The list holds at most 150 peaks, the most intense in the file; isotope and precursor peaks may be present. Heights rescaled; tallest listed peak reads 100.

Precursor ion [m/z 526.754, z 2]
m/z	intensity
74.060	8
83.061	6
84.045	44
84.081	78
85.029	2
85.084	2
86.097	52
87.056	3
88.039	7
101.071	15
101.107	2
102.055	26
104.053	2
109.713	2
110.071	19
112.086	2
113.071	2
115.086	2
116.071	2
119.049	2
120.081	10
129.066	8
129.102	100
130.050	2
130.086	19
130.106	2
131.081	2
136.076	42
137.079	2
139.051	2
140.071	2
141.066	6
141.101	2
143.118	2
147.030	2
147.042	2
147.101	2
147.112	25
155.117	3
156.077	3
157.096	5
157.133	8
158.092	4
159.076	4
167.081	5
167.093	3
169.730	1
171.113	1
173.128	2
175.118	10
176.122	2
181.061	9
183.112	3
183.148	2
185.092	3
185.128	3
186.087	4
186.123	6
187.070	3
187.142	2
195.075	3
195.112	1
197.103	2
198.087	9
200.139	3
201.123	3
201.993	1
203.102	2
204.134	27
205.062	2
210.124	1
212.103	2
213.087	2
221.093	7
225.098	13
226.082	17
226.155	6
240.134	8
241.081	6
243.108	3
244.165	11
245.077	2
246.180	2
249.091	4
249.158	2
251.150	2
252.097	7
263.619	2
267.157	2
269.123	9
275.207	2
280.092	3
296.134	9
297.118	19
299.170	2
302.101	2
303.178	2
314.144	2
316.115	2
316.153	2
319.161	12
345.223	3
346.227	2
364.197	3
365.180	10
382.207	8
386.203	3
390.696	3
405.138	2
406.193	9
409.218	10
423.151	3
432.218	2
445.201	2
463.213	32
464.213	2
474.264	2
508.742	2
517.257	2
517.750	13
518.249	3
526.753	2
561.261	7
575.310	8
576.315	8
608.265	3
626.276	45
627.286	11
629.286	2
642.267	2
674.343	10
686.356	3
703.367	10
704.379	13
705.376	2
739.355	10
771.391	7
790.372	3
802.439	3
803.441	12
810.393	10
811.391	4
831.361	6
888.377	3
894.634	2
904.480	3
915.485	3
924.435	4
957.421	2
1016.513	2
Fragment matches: 129.102 y1-H2O, 84.081 Imm-K-NH3, 86.097 Imm-L/I, 626.276 y6, 84.045 Imm-Q-NH3, 136.076 Imm-Y, 463.213 y5, 204.134 y2, 147.112 y1, 297.118 b3-NH3, 130.086 y1-NH3, 226.082 b2-NH3, 101.071 a1, 225.098 b2-H2O, 517.750 p-H2O++, 319.161 y3, 409.218 b4-H2O, 739.355 y7, 810.393 y8, 296.134 b3-H2O, 406.193 y4, 88.039 Imm-D, 186.123 y2-H2O, 831.361 b8-H2O, 811.391 y8 iso1, 924.435 y9, 608.265 y6-H2O, 423.151 internal YGSD, 87.056 Imm-N, 518.249 p-H2O++ iso1, 243.108 b2, 888.377 b9-H2O, 445.201 y5-H2O, 130.106 y1-H2O iso1, 314.144 b3, 526.753 p++, 464.213 y5 iso1, 137.079 Imm-Y iso1, 299.170 internal NAI, 85.084 Imm-K-NH3 iso1, 101.107 Imm-K
Candidate peptides:
#1 QNAIYGSDGK (0.99)
Modified residues: none
Formula: C44H69N13O17
Monoisotopic mass: 1051.4934 Da
Explained intensity: 59%
Bonds covered: 9 of 9
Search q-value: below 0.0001
Source protein: CASP2 (MEDL_4902, A0A8S3PZP5)
Measured neutral mass: 1051.493 Da
Order not shown by the fragments: none

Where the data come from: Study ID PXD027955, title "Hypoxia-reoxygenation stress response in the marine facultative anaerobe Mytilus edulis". Organism: Mytilus edulis. Conditions of this sample: material: digestive gland mitochondria; extract: phosphoprotein enrichment; treatment: normoxic control. The peptides result from digestion with trypsin. Instrument | Q Exactive.